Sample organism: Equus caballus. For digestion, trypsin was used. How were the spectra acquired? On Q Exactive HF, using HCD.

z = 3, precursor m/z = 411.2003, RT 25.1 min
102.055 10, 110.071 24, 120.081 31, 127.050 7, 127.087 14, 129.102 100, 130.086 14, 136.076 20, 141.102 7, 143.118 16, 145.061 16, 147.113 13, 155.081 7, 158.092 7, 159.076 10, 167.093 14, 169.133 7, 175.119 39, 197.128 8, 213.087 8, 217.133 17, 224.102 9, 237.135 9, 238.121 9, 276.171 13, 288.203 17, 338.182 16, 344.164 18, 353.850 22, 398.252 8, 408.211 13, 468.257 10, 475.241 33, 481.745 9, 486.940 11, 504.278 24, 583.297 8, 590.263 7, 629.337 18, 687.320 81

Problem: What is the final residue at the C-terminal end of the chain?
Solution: Arginine [R].

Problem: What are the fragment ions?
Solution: 175.12 (y1) | 338.18 (y2) | 475.24 (y3) | 238.12 (y3++) | 590.26 (y4) | 687.32 (y5) | 344.16 (y5++) | 408.21 (y6++) | 481.75 (y7++) | 353.85 (y8+++) | 158.09 (y1-NH3) | 145.06 (a2) | 127.09 (GP-CO internal) | 155.08 (GP internal) | 213.09 (PD internal) | 276.17 (FK internal) | 110.07 (imm. H) | 120.08 (imm. F) | 136.08 (imm. Y)

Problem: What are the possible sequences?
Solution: DGPFKPDHYR, 99%